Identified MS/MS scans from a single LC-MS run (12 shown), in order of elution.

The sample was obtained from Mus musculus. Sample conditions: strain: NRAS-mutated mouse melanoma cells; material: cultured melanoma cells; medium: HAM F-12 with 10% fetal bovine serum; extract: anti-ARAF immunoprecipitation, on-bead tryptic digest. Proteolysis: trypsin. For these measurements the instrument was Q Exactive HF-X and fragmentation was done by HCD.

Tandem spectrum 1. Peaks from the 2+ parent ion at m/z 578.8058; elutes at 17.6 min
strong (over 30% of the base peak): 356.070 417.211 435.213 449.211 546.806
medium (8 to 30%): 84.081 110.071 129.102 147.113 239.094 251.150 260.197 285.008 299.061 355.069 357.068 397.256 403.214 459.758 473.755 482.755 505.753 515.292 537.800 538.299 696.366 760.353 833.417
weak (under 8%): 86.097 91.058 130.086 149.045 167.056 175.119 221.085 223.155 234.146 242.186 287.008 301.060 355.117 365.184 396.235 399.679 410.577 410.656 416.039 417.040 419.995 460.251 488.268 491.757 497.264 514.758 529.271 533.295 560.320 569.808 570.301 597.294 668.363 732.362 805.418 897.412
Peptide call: VGM[+15.9949]RHYHLK [0.99]
Modifications: oxidation on M3
Stretches of unproven order: G2-H5
Fragment assignments: 84.081 (imm K-NH3), 86.097 (imm L/I), 110.071 (imm H), 129.102 (a2), 130.086 (y1-NH3), 147.113 (y1), 242.186 (y2-H2O), 260.197 (y2), 396.235 (b4-CH4SO), 397.256 (y3), 449.211 (b7^2), 505.753 (b8^2), 529.271 (y8^2), 533.295 (b5-CH4SO), 546.806 (prec-CH4SO^2), 560.320 (y4), 597.294 (b5), 732.362 (a6), 760.353 (b6), 833.417 (b7-CH4SO), 897.412 (b7)

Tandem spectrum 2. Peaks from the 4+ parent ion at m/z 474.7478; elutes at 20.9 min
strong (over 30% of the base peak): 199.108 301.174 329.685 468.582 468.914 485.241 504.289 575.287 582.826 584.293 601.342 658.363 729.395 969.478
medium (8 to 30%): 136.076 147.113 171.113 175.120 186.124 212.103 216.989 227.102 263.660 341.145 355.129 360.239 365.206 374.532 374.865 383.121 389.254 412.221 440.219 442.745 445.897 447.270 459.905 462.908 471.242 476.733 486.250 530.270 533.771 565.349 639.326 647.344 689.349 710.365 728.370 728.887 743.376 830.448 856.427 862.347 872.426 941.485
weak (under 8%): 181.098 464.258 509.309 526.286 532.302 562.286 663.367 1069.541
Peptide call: PENVASRSGAPTAGPGSRGK [0.99]
Modifications: none
Stretches of unproven order: P1-E2, A5-A10, R18-G19
Fragment assignments: 147.113 (y1), 171.113 (int. VA), 186.124 (y2-H2O), 199.108 (a2), 212.103 (int. GPG), 227.102 (b2), 301.174 (y6^2), 329.685 (y7^2), 341.145 (b3), 360.239 (y3), 365.206 (y8^2), 412.221 (a4), 440.219 (b4), 447.270 (y4), 464.258 (y10^2), 476.733 (b10-NH3^2), 485.241 (b10^2), 486.250 (y16^3), 504.289 (y5), 533.771 (b11^2), 575.287 (b12-H2O^2), 584.293 (b12^2), 601.342 (y6), 639.326 (b14-H2O^2), 658.363 (y7), 728.887 (y16^2), 729.395 (y8), 830.448 (y9), 941.485 (a10), 969.478 (b10)

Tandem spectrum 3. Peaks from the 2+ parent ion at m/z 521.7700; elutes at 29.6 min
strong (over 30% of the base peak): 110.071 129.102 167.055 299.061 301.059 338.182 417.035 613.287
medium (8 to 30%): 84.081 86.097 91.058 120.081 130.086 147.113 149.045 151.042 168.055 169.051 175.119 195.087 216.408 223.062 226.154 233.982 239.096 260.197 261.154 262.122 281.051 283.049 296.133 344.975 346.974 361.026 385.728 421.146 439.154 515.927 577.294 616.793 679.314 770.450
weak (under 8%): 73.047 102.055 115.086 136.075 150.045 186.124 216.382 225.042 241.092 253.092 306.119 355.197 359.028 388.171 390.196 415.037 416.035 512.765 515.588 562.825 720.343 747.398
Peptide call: HGTPFLEGGK [0.90]
Modifications: none
Stretches of unproven order: H1-G2, P4-L6
Fragment assignments: 84.081 (imm K-NH3), 86.097 (imm L/I), 102.055 (imm E), 110.071 (imm H), 120.081 (imm F), 129.102 (y1-H2O), 130.086 (y1-NH3), 147.113 (y1), 186.124 (y2-H2O), 195.087 (b2), 261.154 (y3), 296.133 (b3), 390.196 (y4), 512.765 (prec-H2O^2), 747.398 (y7)

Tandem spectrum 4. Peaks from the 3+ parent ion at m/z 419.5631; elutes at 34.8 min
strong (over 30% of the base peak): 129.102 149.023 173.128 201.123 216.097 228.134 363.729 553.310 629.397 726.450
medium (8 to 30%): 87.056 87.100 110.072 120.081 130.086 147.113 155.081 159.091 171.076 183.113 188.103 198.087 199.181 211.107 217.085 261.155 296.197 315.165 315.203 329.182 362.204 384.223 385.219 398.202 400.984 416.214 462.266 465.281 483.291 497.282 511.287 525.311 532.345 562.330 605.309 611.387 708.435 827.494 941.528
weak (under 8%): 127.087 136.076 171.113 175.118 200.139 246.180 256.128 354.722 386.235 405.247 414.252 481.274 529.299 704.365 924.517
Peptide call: RVEPAVGWTGGK [0.99]
Modifications: none
Stretches of unproven order: R1-E3, P4-A5, G7-W8
Fragment assignments: 120.081 (b2-NH3^2), 129.102 (y1-H2O), 130.086 (y1-NH3), 147.113 (y1), 159.091 (imm W), 261.155 (y3), 362.204 (y4), 385.219 (b3), 525.311 (a5), 553.310 (b5), 605.309 (y6), 704.365 (y7)
Likely also present: ISLNTPPGTKVK (3+, m/z 418.92): 201.123 (b2), 246.180 (y2), 529.299 (b5), 532.345 (y5), 629.397 (y6), 726.450 (y7), 827.494 (y8)

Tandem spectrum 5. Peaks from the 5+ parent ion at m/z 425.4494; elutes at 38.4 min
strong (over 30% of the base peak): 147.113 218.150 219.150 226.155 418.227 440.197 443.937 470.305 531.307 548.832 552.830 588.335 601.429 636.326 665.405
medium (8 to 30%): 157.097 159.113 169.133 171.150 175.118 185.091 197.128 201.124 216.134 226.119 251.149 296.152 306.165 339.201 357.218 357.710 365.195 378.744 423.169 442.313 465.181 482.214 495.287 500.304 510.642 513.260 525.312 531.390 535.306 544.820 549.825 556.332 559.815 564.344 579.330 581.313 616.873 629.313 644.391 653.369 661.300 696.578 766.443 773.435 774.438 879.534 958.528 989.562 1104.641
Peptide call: NGNRGPVVPKPQLLQQHIK [0.90]
Modifications: none
Stretches of unproven order: N1-V8, P11-Q12, Q16-I18
Fragment assignments: 147.113 (y1), 339.201 (int. PQL), 443.937 (y11^3), 482.214 (b5-NH3), 525.312 (y4), 552.830 (y9^2), 564.344 (int. PKPQL), 616.873 (y10^2), 653.369 (y5), 665.405 (y11^2), 766.443 (y6), 879.534 (y7), 1104.641 (y9)

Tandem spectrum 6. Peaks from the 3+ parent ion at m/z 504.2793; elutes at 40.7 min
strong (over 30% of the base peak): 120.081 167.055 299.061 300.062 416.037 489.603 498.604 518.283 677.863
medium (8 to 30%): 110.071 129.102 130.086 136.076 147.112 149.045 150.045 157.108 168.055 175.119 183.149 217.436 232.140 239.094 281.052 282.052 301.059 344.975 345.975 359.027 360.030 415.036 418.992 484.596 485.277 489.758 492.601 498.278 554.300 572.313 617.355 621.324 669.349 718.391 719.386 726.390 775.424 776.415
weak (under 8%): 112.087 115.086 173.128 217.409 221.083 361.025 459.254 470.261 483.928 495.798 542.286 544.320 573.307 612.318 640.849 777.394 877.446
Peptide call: RIGTGSFGTVFRGR [0.99]
Modifications: none
Stretches of unproven order: G3-T4, V10-R12
Fragment assignments: 112.087 (imm R-NH3), 120.081 (imm F), 157.108 (y1-H2O), 175.119 (y1), 232.140 (y2), 470.261 (y8^2), 485.277 (b5), 498.278 (prec-H2O^3), 498.604 (prec-NH3^3), 518.283 (y4-NH3), 542.286 (y10^2), 544.320 (a6), 554.300 (b6-H2O), 572.313 (b6), 612.318 (y12-H2O^2), 617.355 (y5-NH3), 621.324 (y12^2), 669.349 (y13-NH3^2), 677.863 (y13^2), 718.391 (y6-NH3), 719.386 (b7), 775.424 (y7-NH3), 776.415 (b8), 877.446 (b9)

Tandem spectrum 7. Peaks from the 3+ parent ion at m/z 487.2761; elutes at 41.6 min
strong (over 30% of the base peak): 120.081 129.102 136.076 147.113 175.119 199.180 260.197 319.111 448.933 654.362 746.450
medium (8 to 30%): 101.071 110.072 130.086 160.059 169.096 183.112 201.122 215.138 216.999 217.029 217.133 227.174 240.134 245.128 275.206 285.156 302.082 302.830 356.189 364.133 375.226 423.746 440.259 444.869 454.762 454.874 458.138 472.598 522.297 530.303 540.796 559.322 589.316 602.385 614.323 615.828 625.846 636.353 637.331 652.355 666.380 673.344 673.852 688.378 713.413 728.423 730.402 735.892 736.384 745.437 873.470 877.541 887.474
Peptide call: DARGLTPLAYARR [0.90]
Modifications: none
Stretches of unproven order: A2-R3, G4-T6, A9-R12
Fragment assignments: 136.076 (imm Y), 175.119 (y1), 356.189 (b7^2), 375.226 (y6^2), 423.746 (y7^2), 448.933 (y12^3), 522.297 (y9-NH3^2), 559.322 (y10^2), 614.323 (b6), 636.353 (y5), 730.402 (prec^2)

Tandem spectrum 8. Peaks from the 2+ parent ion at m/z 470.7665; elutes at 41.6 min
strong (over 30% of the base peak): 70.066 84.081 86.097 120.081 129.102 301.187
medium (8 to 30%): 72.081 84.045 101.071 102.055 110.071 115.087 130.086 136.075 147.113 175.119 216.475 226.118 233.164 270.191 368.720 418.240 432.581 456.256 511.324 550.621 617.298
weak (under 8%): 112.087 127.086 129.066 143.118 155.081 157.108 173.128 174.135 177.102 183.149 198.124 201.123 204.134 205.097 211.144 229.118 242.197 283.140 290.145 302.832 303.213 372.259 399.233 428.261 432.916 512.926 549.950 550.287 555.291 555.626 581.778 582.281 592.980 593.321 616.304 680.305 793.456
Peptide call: FGPQPLPGK [0.99]
Modifications: none
Stretches of unproven order: P3-Q4, P5-L6
Fragment assignments: 70.066 (imm P), 84.045 (imm Q-NH3), 84.081 (imm K-NH3), 86.097 (imm L/I), 101.071 (imm Q), 120.081 (imm F), 127.086 (int. GP-CO), 129.102 (y1-H2O), 130.086 (y1-NH3), 147.113 (y1), 155.081 (int. GP), 177.102 (a2), 183.149 (int. PL-CO), 198.124 (int. PQ-CO), 204.134 (y2), 205.097 (b2), 211.144 (int. PL), 226.118 (int. PQ), 283.140 (int. GPQ), 301.187 (y3), 368.720 (y7^2), 511.324 (y5), 793.456 (y8)

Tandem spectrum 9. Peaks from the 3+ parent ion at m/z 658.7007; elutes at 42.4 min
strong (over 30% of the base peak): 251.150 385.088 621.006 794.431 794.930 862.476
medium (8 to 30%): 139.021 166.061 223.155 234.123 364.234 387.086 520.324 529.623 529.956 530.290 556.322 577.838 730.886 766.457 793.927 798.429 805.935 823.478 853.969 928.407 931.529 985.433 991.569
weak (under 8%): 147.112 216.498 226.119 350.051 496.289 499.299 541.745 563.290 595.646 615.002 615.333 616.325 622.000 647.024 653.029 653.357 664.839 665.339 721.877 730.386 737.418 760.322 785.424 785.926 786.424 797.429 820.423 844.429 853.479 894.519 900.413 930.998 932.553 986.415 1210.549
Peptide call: LHLNVQDDRLREPLQK [0.90]
Modifications: none
Stretches of unproven order: N4-D7, R9-P13, L14-Q15
Fragment assignments: 147.112 (y1), 223.155 (a2), 251.150 (b2), 364.234 (b3), 496.289 (int. LREP), 520.324 (y8^2), 577.838 (y9^2), 621.006 (y15^3), 653.029 (prec-NH3^3), 785.424 (b13-NH3^2), 785.926 (b13-NH3^2 13C), 786.424 (b13-NH3^2 13C2), 793.927 (b13^2), 797.429 (y13-NH3^2), 805.935 (y13^2), 820.423 (b7), 853.479 (y14-H2O^2), 853.969 (y14-NH3^2), 862.476 (y14^2), 930.998 (y15^2)

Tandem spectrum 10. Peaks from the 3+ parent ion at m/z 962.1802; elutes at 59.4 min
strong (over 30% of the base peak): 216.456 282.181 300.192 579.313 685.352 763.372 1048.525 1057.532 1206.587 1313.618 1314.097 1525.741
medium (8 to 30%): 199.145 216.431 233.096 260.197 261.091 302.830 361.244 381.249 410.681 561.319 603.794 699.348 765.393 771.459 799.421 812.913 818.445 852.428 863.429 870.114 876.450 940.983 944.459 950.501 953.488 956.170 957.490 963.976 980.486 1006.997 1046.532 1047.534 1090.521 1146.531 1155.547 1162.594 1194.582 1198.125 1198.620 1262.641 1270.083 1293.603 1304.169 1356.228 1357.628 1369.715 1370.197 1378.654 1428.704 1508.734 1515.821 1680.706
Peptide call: RVETSQHFRIDGAVISESTPIAETIK [0.90]
Modifications: none
Stretches of unproven order: R1-D11, G12-S18, P20-I21, I25-K26
Fragment assignments: 260.197 (y2), 282.181 (int. PIA), 300.192 (int. VIS), 361.244 (y3), 561.319 (y5), 685.352 (b11^2), 771.459 (y7), 956.170 (prec-H2O^3), 1006.997 (b18^2), 1048.525 (b19-H2O^2), 1057.532 (b19^2), 1162.594 (b21^2), 1198.125 (b22^2), 1198.620 (b22^2 13C), 1262.641 (b23^2), 1304.169 (b24-H2O^2), 1515.821 (y15)

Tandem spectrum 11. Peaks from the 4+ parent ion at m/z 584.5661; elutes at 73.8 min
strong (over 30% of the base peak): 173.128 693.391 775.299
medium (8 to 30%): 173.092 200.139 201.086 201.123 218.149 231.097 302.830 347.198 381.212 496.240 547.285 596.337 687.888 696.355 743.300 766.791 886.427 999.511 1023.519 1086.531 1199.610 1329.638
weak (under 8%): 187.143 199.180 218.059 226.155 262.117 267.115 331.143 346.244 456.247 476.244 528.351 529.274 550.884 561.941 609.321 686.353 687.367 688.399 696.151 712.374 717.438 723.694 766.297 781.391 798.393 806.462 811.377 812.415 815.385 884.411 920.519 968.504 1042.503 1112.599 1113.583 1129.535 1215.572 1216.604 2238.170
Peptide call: SLAEEALRTDILCNLPSYKAK [0.99]
Modifications: none
Stretches of unproven order: S1-L2, A3-D10, N14-L15, S17-Y18, A20-K21
Fragment assignments: 173.092 (int. AE-CO), 173.128 (a2), 200.139 (y2-H2O), 201.086 (int. AE), 201.123 (b2), 218.059 (int. CN), 218.149 (y2), 331.143 (int. LCN), 346.244 (y3), 347.198 (y6^2), 547.285 (int. PSYKA), 596.337 (y5), 693.391 (y6), 696.355 (b7-H2O), 712.374 (y19^3), 920.519 (y8), 1023.519 (y9), 1086.531 (b10), 1199.610 (b11)

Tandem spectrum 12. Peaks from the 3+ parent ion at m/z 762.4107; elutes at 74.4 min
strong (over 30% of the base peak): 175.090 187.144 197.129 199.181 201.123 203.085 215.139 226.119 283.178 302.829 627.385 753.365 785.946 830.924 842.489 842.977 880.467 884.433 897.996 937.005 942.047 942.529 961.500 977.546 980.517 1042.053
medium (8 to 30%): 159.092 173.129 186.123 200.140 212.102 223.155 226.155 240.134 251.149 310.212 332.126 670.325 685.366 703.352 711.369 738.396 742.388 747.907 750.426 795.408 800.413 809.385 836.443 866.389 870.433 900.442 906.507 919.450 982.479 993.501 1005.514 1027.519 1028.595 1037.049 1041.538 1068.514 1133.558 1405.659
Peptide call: AMEAAQLADDLKAQLELAQKK [0.90]
Modifications: none
Stretches of unproven order: A1-M2, D9-K12, A13-K21
Fragment assignments: 175.090 (a2), 203.085 (b2), 332.126 (b3), 750.426 (y13^2), 785.946 (y14^2), 842.489 (y15^2), 897.996 (y16-NH3^2), 906.507 (y16^2), 942.047 (y17^2), 977.546 (y18^2), 1028.595 (y9), 1042.053 (y19^2)